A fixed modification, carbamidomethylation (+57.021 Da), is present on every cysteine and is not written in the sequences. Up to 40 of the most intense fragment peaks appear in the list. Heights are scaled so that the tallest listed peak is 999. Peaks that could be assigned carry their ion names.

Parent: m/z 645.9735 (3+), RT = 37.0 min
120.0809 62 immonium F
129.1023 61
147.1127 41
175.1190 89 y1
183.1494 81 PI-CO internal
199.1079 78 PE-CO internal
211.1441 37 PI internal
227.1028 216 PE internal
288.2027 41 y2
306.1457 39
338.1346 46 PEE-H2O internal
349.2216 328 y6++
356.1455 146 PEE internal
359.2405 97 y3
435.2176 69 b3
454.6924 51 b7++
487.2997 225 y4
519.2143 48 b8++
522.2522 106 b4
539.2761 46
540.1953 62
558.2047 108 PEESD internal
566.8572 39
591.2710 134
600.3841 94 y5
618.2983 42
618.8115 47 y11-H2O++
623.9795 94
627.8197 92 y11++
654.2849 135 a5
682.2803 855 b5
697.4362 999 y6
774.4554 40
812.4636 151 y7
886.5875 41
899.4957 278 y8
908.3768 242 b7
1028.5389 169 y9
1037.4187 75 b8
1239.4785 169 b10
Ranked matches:
- RMFSCPEESDPIQALR, very strong
PTMs: only the fixed ones; Elemental formula: C81H130N24O27S2; Monoisotopic mass: 1934.8979 Da; Precursor error: +0.4 ppm; Intensity explained: 89%; Bond coverage: 12 of 15; Observed mass: 1934.899 Da; Order not fixed by the main ion series: R1-F3, P6-E7

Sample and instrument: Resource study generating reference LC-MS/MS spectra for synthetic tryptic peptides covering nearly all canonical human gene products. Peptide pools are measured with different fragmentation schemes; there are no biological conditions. Experimental condition: run type: standard. Fragmentation used: HCD. Origin: chemical peptide synthesis.